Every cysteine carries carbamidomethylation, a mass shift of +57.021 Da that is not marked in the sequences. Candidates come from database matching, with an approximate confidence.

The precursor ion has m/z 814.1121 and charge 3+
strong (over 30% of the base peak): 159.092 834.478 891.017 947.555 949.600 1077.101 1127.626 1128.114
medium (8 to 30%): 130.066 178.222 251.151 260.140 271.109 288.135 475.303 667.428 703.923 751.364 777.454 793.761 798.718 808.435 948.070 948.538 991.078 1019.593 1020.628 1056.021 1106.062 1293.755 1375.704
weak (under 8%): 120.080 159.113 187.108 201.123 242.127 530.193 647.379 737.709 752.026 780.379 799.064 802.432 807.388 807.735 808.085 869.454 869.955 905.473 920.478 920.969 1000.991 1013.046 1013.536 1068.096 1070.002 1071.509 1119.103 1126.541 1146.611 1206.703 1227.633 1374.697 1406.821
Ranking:
* WTDGSIINFISWAPGKPRPIGK (0.99)
Modifications: none | Precursor mass error: +3.3 ppm | Bonds covered: 16 of 21 | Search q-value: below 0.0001 | Protein's organism: Mus musculus | Measured neutral mass: 2439.314 Da
Assigned peaks: y(20)++ = 1077.10, y(21)++ = 1127.63, y(9)+ = 949.60, y(16)++ = 891.02, immonium W = 159.09, y(15)++ = 834.48, y(17)++ = 947.56, y(19)++ = 1019.59, y(10)+ = 1020.63, precursor-NH3+++ = 808.44, b(2)+ = 288.14, y(12)+ = 1293.76, y(6)+ = 667.43, y(9)++ = 475.30, y(18)++ = 991.08, y(14)++ = 777.45, a(2)+ = 260.14, y(13)++ = 703.92, y(12)++ = 647.38, immonium F = 120.08, y(3)++ = 159.11, y(20)-H2O++ = 1068.10, b(20)++ = 1119.10, y(2)-NH3+ = 187.11, y(11)+ = 1206.70, internal SI = 201.12, y(13)+ = 1406.82

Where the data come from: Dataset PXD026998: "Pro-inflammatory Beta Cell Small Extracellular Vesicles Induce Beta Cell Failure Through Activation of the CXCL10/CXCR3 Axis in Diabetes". Derived from Mus musculus. Conditions of this sample: strain: MIN6; material: small extracellular vesicles from beta cells; treatment: pro-inflammatory cytokines. The digesting enzyme was trypsin. Precursors were fragmented using HCD; instrument: Orbitrap Fusion Lumos.